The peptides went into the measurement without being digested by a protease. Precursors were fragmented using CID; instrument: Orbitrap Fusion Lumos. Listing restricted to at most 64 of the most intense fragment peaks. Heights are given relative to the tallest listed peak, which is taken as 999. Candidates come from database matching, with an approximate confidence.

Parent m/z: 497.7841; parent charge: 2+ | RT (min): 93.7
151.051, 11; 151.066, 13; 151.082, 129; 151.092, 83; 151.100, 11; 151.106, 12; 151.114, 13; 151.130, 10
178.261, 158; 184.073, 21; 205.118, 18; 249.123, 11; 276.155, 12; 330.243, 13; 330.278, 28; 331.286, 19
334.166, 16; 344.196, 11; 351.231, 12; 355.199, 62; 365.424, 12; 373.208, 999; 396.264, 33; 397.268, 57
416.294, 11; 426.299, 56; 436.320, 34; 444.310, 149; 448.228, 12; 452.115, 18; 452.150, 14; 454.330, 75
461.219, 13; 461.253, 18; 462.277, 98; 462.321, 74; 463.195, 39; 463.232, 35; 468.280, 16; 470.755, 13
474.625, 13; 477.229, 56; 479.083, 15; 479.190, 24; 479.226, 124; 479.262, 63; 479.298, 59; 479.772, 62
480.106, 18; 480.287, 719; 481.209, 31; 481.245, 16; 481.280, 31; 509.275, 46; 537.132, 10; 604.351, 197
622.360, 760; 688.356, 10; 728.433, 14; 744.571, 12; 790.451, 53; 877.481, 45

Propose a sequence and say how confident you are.
FTIFLPASV, confident, 99%

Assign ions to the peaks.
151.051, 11 unknown; 151.066, 13 unknown; 151.082, 129 unknown; 151.092, 83 unknown; 151.100, 11 unknown; 151.106, 12 unknown; 151.114, 13 unknown; 151.130, 10 unknown
178.261, 158 unknown; 184.073, 21 unknown; 205.118, 18 y2; 249.123, 11 b2; 276.155, 12 y3; 330.243, 13 unknown; 330.278, 28 unknown; 331.286, 19 unknown
334.166, 16 unknown; 344.196, 11 b3-H2O; 351.231, 12 unknown; 355.199, 62 y4-H2O; 365.424, 12 unknown; 373.208, 999 y4; 396.264, 33 unknown; 397.268, 57 unknown
416.294, 11 unknown; 426.299, 56 unknown; 436.320, 34 unknown; 444.310, 149 unknown; 448.228, 12 unknown; 452.115, 18 unknown; 452.150, 14 unknown; 454.330, 75 unknown
461.219, 13 unknown; 461.253, 18 unknown; 462.277, 98 unknown; 462.321, 74 unknown; 463.195, 39 unknown; 463.232, 35 unknown; 468.280, 16 y5-H2O; 470.755, 13 unknown
474.625, 13 unknown; 477.229, 56 unknown; 479.083, 15 unknown; 479.190, 24 unknown; 479.226, 124 unknown; 479.262, 63 unknown; 479.298, 59 unknown; 479.772, 62 unknown
480.106, 18 unknown; 480.287, 719 unknown; 481.209, 31 unknown; 481.245, 16 unknown; 481.280, 31 a4; 509.275, 46 b4; 537.132, 10 unknown; 604.351, 197 b5-H2O
622.360, 760 b5; 688.356, 10 unknown; 728.433, 14 y7-H2O; 744.571, 12 unknown; 790.451, 53 b7; 877.481, 45 b8

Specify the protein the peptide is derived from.
Jerky protein homolog (JRK, O75564), residues 316 to 324.

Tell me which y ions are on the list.
y2, y3 and y4.

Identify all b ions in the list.
b2, b4, b5, b7 and b8.

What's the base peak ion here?
The peak at m/z 373.208 is y4: the last 4 residues (PASV), charge 1+.